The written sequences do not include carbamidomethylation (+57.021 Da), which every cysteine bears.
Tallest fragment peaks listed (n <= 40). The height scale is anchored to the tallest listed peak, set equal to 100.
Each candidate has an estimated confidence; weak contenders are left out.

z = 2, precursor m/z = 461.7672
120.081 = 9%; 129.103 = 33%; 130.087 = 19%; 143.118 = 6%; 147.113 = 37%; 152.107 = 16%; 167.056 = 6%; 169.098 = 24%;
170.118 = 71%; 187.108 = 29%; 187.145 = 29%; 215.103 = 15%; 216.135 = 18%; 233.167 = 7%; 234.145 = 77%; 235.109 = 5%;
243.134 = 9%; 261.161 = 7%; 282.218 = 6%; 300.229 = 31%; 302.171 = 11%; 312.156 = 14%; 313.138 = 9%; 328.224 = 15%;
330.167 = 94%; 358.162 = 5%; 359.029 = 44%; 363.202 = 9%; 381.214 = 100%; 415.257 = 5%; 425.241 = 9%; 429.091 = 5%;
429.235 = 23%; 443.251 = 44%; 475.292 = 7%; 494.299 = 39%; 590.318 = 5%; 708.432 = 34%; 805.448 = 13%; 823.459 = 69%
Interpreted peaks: 120.081 imm(F); 129.103 y1-H2O+; 130.087 y1-NH3+; 147.113 y1+; 187.108 a2+; 215.103 b2+; 216.135 y2-H2O+; 233.167 internal IF-CO; 234.145 y2+; 235.109 internal FS; 261.161 internal IF; 300.229 internal K[hydroxyisobutyryl]I-CO; 302.171 internal DK[hydroxyisobutyryl]-CO; 328.224 internal K[hydroxyisobutyryl]I; 330.167 internal DK[hydroxyisobutyryl]; 363.202 y3-H2O+; 381.214 y3+; 429.235 b3+; 443.251 internal DK[hydroxyisobutyryl]I; 475.292 internal K[hydroxyisobutyryl]IF; 494.299 y4+; 590.318 internal DK[hydroxyisobutyryl]IF; 708.432 y5+; 805.448 y6-H2O+; 823.459 y6+
Candidates, best first:
1) VDK[hydroxyisobutyryl]IFSK (very likely, 90%)
Mods: hydroxyisobutyrylation on K3; Chemical formula: C43H71N9O13; Theoretical neutral mass: 921.5171 Da; Backbone bonds with an ion: 6 of 6; Measured neutral mass: 921.520 Da; Order not fixed by the main ion series: none

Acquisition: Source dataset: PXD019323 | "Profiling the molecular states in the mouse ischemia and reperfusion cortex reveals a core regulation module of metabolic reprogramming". The biological material was derived from Mus musculus. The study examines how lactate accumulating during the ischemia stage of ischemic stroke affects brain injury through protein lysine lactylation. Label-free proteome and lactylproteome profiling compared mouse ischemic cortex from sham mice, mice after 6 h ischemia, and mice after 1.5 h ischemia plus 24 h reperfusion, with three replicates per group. Digested with trypsin. How were the spectra acquired? On Q Exactive Plus, using HCD.